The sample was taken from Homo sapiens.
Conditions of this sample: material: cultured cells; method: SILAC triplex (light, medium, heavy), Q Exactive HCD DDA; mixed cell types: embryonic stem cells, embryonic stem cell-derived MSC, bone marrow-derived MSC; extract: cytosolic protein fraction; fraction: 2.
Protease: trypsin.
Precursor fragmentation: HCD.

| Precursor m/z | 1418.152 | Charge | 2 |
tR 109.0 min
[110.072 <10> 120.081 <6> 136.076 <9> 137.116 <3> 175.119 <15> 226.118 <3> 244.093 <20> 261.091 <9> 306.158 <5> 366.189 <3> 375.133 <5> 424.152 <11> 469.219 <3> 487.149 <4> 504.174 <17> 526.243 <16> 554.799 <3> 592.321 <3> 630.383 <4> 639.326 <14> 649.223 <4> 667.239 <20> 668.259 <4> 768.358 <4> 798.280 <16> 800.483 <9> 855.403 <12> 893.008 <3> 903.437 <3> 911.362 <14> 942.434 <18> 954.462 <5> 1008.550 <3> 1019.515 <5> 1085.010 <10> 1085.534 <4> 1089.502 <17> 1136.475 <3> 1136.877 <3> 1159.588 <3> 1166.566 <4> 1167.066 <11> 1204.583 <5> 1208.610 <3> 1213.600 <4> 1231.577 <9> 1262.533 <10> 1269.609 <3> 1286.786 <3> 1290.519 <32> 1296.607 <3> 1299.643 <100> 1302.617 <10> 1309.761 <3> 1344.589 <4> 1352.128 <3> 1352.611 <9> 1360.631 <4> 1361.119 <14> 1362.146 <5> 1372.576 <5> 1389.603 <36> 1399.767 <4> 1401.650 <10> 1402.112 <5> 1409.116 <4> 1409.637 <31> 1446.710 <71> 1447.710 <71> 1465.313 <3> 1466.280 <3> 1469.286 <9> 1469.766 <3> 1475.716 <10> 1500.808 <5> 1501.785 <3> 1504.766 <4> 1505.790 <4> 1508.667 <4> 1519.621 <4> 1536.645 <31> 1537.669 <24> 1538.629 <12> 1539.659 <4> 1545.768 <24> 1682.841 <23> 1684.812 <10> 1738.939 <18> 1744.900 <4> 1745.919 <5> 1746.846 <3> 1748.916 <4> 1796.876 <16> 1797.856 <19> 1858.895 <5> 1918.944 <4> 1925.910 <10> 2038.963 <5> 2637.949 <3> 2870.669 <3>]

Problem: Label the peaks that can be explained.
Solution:
m/z 1299.64: y11
m/z 1447.71: y12 M+1
m/z 1446.71: y12
m/z 1389.60: b11
m/z 1290.52: b10
m/z 1409.64: precursor-NH3++
m/z 1536.65: b12
m/z 1545.77: y13
m/z 1682.84: y14
m/z 244.09: b2
m/z 667.24: b5
m/z 942.43: y8
m/z 1089.50: y9
m/z 504.17: b4
m/z 1796.88: y15
m/z 526.24: y4
m/z 798.28: b6
m/z 175.12: y1
m/z 911.36: b7
m/z 639.33: y5
m/z 855.40: y7
m/z 424.15: int(MEY)
m/z 1262.53: a10
m/z 110.07: immonium H
m/z 136.08: immonium Y
m/z 261.09: int(ME)
m/z 120.08: immonium F
m/z 954.46: y16-NH3++
m/z 1019.52: y17++
m/z 306.16: y2
m/z 1372.58: b11-NH3
m/z 375.13: b3
m/z 1519.62: b12-NH3
m/z 649.22: b5-H2O
m/z 1166.57: y19++
m/z 1508.67: a12
m/z 487.15: b4-NH3
m/z 1360.63: y22++
m/z 469.22: y3
m/z 1296.61: y21++
m/z 1352.13: y22-NH3++

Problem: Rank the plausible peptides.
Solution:
  DQMEYMLQNHVFPLFSSELGYMR - confident

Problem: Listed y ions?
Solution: y1, y2, y3, y4, y5, y7, y8, y9, y11, y12, y13, y14, y15, y17, y19, y21 and y22.

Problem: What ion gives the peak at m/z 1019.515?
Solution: m/z 1019.515: y17++, the last 17 residues (LQNHVFPLFSSELGYMR), charge 2+.